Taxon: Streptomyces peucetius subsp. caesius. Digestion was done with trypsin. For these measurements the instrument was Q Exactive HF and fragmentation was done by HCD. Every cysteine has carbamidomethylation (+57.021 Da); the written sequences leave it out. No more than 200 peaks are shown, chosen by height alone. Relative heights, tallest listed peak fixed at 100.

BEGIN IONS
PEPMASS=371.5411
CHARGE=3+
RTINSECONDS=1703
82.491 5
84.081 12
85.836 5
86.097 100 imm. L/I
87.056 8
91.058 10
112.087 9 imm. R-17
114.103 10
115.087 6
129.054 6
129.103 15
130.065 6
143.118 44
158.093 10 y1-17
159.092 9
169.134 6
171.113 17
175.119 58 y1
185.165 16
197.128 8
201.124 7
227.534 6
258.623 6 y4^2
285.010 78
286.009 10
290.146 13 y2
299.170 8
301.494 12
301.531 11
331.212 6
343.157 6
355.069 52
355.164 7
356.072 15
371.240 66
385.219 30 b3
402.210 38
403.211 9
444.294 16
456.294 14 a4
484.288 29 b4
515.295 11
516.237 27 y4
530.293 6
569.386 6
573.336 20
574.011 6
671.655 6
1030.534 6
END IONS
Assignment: LRDVLPEDR - 99%
Modified residues: none
Monoisotopic mass: 1111.5986 Da
Matched intensity: 33%
Backbone bonds with an ion: 5 of 8
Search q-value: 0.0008
Taxon: Streptomyces peucetius
Stretches of unproven order: L1-D3, P6-E7